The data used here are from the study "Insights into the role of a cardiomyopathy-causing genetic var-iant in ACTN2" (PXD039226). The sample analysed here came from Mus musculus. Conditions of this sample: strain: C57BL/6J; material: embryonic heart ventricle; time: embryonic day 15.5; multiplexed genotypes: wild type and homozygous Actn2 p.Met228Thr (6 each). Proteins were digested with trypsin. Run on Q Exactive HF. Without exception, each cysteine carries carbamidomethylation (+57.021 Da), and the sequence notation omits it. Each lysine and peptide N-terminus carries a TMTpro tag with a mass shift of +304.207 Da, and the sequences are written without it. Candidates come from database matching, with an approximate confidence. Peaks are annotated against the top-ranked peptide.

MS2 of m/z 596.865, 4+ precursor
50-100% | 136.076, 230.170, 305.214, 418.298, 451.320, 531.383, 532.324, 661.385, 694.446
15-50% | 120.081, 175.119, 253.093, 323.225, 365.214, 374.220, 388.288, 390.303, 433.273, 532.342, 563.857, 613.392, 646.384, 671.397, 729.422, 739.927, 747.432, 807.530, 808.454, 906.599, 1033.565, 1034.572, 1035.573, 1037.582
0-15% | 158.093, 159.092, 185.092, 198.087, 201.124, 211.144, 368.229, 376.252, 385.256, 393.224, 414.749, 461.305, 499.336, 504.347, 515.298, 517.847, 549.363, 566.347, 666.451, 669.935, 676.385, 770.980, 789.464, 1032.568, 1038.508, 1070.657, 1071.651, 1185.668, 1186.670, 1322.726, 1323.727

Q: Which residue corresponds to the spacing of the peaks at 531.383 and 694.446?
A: Gap 163.063: tyrosine (Y), residue mass 163.063.

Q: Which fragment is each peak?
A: y1 = 451.320, y2 = 566.347, y4²⁺ = 549.363, y6²⁺ = 671.397, y7²⁺ = 739.927, y8²⁺ = 789.464, b1 = 418.298, b2 = 531.383, b3 = 694.446, b4 = 807.530, b5 = 906.599, a1 = 390.303, a3 = 666.451, imm. Y = 136.076, cleaved tag = 305.214

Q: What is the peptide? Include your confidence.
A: {"IIYIVHDEVKDK": "confident, 99%"}